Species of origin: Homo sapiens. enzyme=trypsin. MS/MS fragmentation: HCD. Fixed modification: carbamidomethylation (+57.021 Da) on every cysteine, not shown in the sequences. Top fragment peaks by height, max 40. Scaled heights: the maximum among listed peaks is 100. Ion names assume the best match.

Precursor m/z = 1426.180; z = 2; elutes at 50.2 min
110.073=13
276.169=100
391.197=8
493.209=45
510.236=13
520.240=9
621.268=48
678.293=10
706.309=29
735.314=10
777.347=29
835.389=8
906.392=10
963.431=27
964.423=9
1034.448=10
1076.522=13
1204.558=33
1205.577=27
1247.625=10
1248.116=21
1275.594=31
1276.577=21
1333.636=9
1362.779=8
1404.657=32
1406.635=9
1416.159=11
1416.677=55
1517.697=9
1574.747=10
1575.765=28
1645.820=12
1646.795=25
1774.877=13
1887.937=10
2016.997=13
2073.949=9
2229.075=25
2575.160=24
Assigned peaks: 276.17 is y2, 391.20 is y3, 520.24 is y4, 706.31 is y6, 777.35 is y7, 906.39 is y8, 1034.45 is y9, 1204.56 is y11, 1275.59 is y12, 1404.66 is y13, 2229.08 is y21, 1248.12 is y23²⁺, 110.07 is Imm-H
Possible sequences:
* EQVHQ[+0.9840]GGVELQQLEAGLQEAGEEDTR [very low, 35%]
* EQ[+0.9840]VHQGGVELQQLEAGLQEAGEEDTR [very low, 30%]
* EQVHQGGVELQ[+0.9840]QLEAGLQEAGEEDTR [very low, 10%]
* EQVHQGGVELQQ[+0.9840]LEAGLQEAGEEDTR [very low, 5%]
Positional isomers that this scan does not fully resolve.
Protein match: Kinetochore protein Spc24 (SPC24, Q8NBT2)